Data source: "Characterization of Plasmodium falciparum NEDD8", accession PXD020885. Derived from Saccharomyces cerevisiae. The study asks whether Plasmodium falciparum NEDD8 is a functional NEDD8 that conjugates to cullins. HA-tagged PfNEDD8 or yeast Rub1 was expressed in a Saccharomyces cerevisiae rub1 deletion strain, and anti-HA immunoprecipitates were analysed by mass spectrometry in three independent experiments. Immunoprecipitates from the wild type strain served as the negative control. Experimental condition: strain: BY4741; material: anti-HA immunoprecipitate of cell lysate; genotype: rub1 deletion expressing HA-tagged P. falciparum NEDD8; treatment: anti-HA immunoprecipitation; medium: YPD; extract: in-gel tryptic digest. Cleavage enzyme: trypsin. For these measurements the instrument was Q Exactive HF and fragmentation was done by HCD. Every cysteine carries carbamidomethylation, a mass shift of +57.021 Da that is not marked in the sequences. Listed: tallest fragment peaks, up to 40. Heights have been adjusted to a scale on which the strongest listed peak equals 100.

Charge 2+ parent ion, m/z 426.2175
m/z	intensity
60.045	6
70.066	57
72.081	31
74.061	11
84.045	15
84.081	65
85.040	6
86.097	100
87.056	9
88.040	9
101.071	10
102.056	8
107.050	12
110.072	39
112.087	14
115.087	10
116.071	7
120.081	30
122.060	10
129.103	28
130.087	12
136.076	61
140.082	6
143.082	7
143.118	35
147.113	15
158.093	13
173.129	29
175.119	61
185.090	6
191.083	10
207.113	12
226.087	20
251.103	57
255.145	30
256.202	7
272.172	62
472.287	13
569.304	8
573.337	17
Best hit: DYTTVPR, 0.95
Modifications: none
Theoretical neutral mass: 850.4185 Da
Precursor mass error: +2.3 ppm
Matched intensity: 46%
Cleavages seen: 4 of 6
From protein: 26S proteasome regulatory subunit RPN2 (RPN2, P32565)
Order not fixed by the main ion series: D1-Y2, T4-V5
Fragment matches:
70.066 → P immonium
72.081 → V immonium
74.061 → T immonium
88.040 → a1
112.087 → R-NH3 immonium
136.076 → Y immonium
158.093 → y1-NH3
175.119 → y1
251.103 → a2
255.145 → y2-NH3
272.172 → y2
472.287 → y4
573.337 → y5